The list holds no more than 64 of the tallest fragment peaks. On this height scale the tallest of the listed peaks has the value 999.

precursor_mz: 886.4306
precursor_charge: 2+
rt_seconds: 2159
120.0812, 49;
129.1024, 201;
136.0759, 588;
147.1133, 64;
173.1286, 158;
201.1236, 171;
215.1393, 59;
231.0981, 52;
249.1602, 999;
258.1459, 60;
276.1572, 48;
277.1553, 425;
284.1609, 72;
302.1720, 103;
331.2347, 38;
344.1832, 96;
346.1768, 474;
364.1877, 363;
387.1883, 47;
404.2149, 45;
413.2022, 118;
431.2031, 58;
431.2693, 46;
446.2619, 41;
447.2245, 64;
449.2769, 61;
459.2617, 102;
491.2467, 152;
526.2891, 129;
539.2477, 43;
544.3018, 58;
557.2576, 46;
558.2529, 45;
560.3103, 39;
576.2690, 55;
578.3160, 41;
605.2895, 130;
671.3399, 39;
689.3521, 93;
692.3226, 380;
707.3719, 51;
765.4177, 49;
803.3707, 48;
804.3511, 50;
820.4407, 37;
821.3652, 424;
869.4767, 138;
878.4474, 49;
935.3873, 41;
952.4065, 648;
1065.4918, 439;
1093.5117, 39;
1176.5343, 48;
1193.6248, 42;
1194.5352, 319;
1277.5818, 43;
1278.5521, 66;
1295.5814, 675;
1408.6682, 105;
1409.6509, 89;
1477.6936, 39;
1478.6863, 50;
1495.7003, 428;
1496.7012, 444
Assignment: YISITELMESNSQEK
Confidence in the match: 99%
Theoretical neutral mass: 1770.8346 Da
Mass error: +6.8 ppm
Bond coverage: 13 of 14
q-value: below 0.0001
Taxon: Methanococcus maripaludis
Neutral mass: 1770.847 Da
Residues whose order the peaks leave open: Y1-I2
Peaks accounted for: 129.1024 -> y1-H2O, 136.0759 -> Y immonium, 147.1133 -> y1, 173.1286 -> int. IS-CO, 201.1236 -> int. IS, 215.1393 -> int. IT, 231.0981 -> int. TE, 249.1602 -> a2, 258.1459 -> y2-H2O, 276.1572 -> y2, 277.1553 -> b2, 284.1609 -> int. SIT-H2O, 302.1720 -> int. SIT, 344.1832 -> int. ITE, 346.1768 -> b3-H2O, 364.1877 -> b3, 387.1883 -> y3-NH3, 404.2149 -> y3, 459.2617 -> b4-H2O, 491.2467 -> y4, 560.3103 -> b5-H2O, 578.3160 -> b5, 605.2895 -> y5, 689.3521 -> b6-H2O, 692.3226 -> y6, 820.4407 -> b7, 821.3652 -> y7, 935.3873 -> y8-NH3, 952.4065 -> y8, 1065.4918 -> y9, 1194.5352 -> y10, 1277.5818 -> y11-H2O, 1278.5521 -> y11-NH3, 1295.5814 -> y11, 1408.6682 -> y12, 1477.6936 -> y13-H2O, 1478.6863 -> b13-H2O, 1495.7003 -> y13, 1496.7012 -> b13

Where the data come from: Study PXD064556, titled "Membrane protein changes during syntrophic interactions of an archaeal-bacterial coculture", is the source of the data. Species listed for the study: Nitratidesulfovibrio vulgaris str. Hildenborough and Methanococcus maripaludis S2. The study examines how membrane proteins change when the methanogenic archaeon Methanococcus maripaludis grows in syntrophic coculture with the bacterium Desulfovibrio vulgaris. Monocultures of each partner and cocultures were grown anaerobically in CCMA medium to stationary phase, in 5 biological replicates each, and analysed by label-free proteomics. Sample conditions: treatment: monoculture; material: whole cells; medium: CCMA medium, anaerobic, 37 °C; time: stationary phase. Peptides were produced with trypsin as the protease. MS instrument: Orbitrap Exploris 480 | fragmentation: HCD.